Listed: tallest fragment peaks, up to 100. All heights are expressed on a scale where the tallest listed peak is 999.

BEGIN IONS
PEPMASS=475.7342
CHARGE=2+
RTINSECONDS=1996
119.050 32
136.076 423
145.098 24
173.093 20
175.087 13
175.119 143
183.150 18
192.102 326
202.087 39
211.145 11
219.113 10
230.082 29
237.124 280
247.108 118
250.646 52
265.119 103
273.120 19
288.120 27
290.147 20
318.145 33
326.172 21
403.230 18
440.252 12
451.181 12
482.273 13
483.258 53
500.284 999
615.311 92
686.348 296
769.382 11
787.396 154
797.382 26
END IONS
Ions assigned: 175.119 (y1) | 290.147 (y2) | 403.230 (y3) | 500.284 (y4) | 250.646 (y4(2+)) | 615.311 (y5) | 686.348 (y6) | 787.396 (y7) | 265.119 (b2) | 451.181 (b4) | 273.120 (y2-17) | 482.273 (y4-18) | 483.258 (y4-17) | 769.382 (y7-18) | 247.108 (b2-18) | 318.145 (b3-18) | 237.124 (a2) | 145.098 (int. TA-28) | 173.093 (int. TA) | 183.150 (int. PL-28) | 211.145 (int. PL) | 288.120 (int. TAD) | 326.172 (int. DPL) | 136.076 (imm Y)
Best candidate: YTADPLDR
Certainty: confident, 99%
Modifications: none
Elemental formula: C41H63N11O15
Calculated mass: 949.4505 Da
Intensity explained: 86%
Cleavages seen: 7 of 7
Neutral mass: 949.454 Da

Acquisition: Sample species: Homo sapiens. The data were collected using HCD fragmentation.